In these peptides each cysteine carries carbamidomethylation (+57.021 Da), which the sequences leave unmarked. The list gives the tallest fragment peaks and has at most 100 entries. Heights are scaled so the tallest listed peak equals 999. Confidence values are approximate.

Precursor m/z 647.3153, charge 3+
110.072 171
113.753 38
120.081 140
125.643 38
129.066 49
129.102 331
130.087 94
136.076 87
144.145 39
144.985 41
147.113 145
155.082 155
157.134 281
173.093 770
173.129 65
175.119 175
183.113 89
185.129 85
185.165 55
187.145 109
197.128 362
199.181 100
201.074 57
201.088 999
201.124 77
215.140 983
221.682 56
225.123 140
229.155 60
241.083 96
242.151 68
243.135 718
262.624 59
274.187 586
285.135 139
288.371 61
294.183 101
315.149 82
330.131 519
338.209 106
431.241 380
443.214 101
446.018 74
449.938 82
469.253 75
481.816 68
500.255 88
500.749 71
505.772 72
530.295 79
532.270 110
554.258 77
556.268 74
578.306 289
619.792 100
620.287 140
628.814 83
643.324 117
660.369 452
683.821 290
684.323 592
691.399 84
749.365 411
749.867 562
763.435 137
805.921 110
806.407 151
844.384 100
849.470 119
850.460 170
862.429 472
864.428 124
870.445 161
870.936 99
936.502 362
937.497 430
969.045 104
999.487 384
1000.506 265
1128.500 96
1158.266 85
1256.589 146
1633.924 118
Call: AEEIIQQEHSDKEEVR
P(correct): 99%
Modifications: none; Molecular formula: C80H130N24O32; Calculated monoisotopic mass: 1938.9283 Da; Precursor mass error: -2.2 ppm; Measured neutral mass: 1938.924 Da; Residues the ladder does not order: A1-E2, I5-Q6, Q7-E8, S10-D11
Fragment ions: 110.072 H immonium, 173.093 a2, 175.119 y1, 201.088 b2, 215.140 internal EI-CO, 225.123 internal EI-H2O, 242.151 internal IQ, 243.135 internal EI, 274.187 y2, 330.131 b3, 443.214 b4, 532.270 y4, 619.792 y10-H2O^2, 620.287 y10-NH3^2, 660.369 y5, 683.821 y11-H2O^2, 684.323 y11-NH3^2, 749.365 y12^2, 749.867 y12^2 M+1, 805.921 y13^2, 862.429 y7, 999.487 y8, 1256.589 y10

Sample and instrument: The biological material was derived from Homo sapiens. The data were collected using HCD fragmentation.